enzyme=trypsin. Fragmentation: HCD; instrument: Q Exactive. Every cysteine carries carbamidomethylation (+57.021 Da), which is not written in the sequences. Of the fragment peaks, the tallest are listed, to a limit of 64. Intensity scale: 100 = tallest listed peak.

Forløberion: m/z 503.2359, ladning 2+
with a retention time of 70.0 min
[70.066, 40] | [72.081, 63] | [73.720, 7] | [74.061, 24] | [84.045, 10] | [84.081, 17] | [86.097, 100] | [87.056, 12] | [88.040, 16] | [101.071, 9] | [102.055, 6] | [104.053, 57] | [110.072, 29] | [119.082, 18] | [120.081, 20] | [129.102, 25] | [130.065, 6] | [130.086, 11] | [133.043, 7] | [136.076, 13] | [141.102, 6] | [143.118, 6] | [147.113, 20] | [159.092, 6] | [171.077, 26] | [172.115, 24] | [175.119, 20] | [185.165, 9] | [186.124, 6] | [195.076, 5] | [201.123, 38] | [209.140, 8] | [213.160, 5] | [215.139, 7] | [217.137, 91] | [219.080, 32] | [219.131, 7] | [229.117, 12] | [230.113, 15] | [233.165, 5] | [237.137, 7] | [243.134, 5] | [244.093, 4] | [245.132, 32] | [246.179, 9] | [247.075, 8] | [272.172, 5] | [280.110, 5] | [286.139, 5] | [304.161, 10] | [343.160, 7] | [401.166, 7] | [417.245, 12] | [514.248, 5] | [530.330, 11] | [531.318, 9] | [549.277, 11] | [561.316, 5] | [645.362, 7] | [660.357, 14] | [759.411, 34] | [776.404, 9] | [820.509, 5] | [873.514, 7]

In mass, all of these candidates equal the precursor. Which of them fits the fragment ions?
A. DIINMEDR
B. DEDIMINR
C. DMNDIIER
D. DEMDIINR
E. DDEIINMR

Best fit: C
Count the b and y ions that match: 2 for A, 1 for B, 6 for C, 1 for D and 1 for E.

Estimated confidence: confident
Assignments: 84.045 = immonium E-H2O, 86.097 = immonium L/I, 87.056 = immonium N, 88.040 = a1, 102.055 = immonium E, 104.053 = immonium M, 175.119 = y1, 219.080 = a2, 247.075 = b2, 304.161 = y2, 343.160 = int(NDI), 417.245 = y3, 530.330 = y4, 645.362 = y5